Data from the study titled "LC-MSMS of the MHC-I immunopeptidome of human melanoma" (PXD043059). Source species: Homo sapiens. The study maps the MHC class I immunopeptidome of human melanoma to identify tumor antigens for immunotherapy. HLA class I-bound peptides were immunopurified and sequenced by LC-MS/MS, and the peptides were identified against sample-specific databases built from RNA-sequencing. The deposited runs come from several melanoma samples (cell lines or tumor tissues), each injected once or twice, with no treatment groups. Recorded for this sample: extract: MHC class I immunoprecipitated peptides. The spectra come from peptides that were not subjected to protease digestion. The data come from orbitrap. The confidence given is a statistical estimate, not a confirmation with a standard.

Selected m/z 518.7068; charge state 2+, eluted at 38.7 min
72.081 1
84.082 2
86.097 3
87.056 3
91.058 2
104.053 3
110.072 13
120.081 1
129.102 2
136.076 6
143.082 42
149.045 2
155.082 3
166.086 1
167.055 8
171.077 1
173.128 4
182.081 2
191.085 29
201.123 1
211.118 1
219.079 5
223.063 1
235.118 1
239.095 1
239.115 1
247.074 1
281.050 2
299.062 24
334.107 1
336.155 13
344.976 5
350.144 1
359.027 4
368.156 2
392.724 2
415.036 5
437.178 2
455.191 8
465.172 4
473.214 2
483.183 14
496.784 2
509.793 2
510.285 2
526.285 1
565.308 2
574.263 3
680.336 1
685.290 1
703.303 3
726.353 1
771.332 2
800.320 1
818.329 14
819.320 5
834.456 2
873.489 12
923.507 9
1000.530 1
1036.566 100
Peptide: SMDETHPGY
Assignment confidence: very high
Also possible: n/a
Modified residues: none
Monoisotopic mass: 1035.3968 Da
Precursor mass error: +2.2 ppm
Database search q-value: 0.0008
Source protein: Phosphorylase b kinase gamma catalytic chain, liver/testis isoform (PHKG2, P15735)
Location: 202-210
Precursor neutral mass: 1035.399 Da
Peak labels:
immonium M	104.053
immonium H	110.072
immonium Y	136.076
y1	182.081
a2	191.085
b2	219.079
b3	334.107
y3	336.155
int ETH-18	350.144
int ETH	368.156
y4	473.214
int DETH	483.183
y5	574.263
y6-18	685.290
y6	703.303
y7-18	800.320
y7	818.329